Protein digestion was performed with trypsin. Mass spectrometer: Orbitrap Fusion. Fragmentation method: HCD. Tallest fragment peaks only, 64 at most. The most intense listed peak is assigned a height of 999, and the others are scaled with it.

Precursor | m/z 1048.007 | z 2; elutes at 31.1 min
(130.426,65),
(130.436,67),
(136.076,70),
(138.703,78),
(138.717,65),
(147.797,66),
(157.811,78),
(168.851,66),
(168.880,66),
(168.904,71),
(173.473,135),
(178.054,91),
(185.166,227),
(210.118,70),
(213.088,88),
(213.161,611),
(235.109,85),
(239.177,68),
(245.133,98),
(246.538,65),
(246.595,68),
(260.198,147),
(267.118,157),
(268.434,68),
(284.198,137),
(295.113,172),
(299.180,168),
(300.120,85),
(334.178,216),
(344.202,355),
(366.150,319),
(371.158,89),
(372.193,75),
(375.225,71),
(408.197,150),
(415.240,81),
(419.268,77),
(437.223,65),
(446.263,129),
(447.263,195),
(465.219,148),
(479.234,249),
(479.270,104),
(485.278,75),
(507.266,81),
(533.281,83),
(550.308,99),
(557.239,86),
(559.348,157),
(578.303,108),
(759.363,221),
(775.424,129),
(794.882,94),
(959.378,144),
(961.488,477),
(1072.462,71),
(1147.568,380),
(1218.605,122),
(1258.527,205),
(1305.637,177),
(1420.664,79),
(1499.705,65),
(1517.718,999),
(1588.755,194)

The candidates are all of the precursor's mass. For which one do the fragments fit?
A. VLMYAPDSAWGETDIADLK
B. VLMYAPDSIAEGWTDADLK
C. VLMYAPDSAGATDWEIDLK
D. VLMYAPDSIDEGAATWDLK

A, VLMYAPDSAWGETDIADLK. Matched b and y ion counts: 18 for A, 14 for B, 14 for C and 13 for D.

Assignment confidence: 0.99
Marked peaks: 136.08: imm(Y), 185.17: a2, 213.09: int(PD), 213.16: b2, 235.11: int(YA), 245.13: int(LM), 260.20: y2, 267.12: int(MY-CO), 295.11: int(MY), 300.12: int(PDS), 344.20: b3, 366.15: int(MYA), 371.16: int(APDS), 375.23: y3, 408.20: int(LMY), 446.26: y4, 479.23: int(LMYA), 479.27: a4, 507.27: b4, 550.31: a5, 557.24: int(PDSAW), 559.35: y5, 578.30: b5, 759.36: y14++, 775.42: y7, 794.88: y15++, 961.49: y9, 1147.57: y10, 1218.61: y11, 1305.64: y12, 1420.66: y13, 1499.71: y14-H2O, 1517.72: y14, 1588.76: y15